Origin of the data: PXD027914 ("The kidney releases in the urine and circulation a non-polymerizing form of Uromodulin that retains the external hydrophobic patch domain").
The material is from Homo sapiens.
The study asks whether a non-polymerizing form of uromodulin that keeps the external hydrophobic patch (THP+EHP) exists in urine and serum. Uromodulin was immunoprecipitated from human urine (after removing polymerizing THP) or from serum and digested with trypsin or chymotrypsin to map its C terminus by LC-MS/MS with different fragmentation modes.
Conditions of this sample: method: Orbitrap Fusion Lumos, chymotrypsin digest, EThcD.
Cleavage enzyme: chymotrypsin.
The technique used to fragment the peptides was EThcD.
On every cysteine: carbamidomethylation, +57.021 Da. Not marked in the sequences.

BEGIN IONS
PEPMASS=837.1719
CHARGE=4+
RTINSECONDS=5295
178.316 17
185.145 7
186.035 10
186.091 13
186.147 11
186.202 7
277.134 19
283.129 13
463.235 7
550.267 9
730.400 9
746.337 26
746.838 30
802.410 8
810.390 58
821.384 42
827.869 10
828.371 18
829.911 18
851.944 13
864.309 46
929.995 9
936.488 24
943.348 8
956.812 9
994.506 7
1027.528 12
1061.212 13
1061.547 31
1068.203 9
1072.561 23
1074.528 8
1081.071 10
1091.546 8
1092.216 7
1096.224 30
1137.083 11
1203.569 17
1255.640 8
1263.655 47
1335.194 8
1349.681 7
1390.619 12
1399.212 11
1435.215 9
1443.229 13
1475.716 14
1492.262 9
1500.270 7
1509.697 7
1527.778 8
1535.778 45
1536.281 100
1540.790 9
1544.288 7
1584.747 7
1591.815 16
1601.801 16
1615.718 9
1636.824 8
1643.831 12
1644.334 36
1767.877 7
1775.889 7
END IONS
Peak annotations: {"283.129": "y2", "1500.270": "y29^2+", "1475.716": "z14", "802.410": "z15^2+", "851.944": "z16^2+", "929.995": "z17^2+", "1072.561": "z20^2+", "1137.083": "z21^2+", "1263.655": "z24^2+", "1399.212": "z27^2+", "1492.262": "z29^2+", "1535.778": "z30^2+", "277.134": "c2", "463.235": "c4", "550.267": "c5", "821.384": "c8", "1074.528": "c11", "1203.569": "c12", "936.488": "c18^2+", "956.812": "c28^3+", "994.506": "c29^3+", "1540.790": "c30^2+", "1061.212": "c31^3+", "1061.547": "c31^3+ 13C", "1536.281": "z30^2+ 13C"}
ID: QMSVSEAAVPGEEVGRVKAKDPDIGENGLVTY
How sure: 99%
Mods: none
Chemical formula: C143H233N39O51S
Theoretical neutral mass: 3344.6558 Da
Mass error: +0.8 ppm
Intensity explained: 47%
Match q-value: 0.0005
Species: Homo sapiens
Measured neutral mass: 3344.658 Da